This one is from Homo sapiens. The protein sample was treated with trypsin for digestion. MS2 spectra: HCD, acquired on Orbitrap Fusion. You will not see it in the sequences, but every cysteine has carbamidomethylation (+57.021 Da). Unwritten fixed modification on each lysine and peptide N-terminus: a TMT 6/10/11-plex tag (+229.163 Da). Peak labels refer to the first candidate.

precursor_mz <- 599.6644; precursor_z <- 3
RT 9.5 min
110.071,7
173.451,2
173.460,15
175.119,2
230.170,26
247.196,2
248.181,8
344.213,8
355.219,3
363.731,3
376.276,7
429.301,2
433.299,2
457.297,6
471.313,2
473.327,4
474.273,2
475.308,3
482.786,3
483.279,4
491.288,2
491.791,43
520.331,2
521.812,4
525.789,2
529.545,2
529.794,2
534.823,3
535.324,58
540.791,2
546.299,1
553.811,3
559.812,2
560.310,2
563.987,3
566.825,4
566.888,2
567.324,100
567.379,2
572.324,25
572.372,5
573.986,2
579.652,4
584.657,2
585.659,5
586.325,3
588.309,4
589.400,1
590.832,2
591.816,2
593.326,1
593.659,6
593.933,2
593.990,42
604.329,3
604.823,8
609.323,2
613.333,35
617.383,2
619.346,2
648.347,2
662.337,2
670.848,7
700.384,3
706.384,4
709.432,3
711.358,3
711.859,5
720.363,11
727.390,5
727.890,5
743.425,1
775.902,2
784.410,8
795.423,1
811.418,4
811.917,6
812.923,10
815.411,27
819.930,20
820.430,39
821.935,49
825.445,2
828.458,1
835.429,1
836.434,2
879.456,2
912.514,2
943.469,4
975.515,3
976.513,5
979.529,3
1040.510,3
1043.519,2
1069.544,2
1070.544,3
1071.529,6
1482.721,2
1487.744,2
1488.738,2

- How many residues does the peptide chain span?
  It has 11 residues.

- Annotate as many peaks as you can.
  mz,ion
376.276,y1+
589.400,y3+
363.731,y4++
491.791,y6++
613.333,y8++
670.848,y9++
727.390,y10++
344.213,b1+
457.297,b2+
572.324,b3+
700.384,b4+
815.411,b5+
943.469,b6+
1071.529,b7+
711.358,b10++
572.372,y3-NH3+
709.432,y4-NH3+
355.219,y4-NH3++
483.279,y6-NH3++
540.791,y7-NH3++
604.329,y8-H2O++
604.823,y8-NH3++
662.337,y9-NH3++
429.301,a2+
593.659,prec-H2O+++
593.990,prec-NH3+++
110.071,imm(H)
230.170,whole tag
711.859,b10++ 13C
727.890,y10++ 13C

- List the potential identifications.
  1) NLN(+0.98)QDQQHGRK: secure

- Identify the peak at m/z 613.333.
  mz=613.333; ion=y8++; description=the last 8 residues (QDQQHGRK), charge 2+

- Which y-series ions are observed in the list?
  y1, y3, y4, y6, y8, y9 and y10.

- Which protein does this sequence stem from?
  Semenogelin-1 (SEMG1, P04279), residues 272 to 282.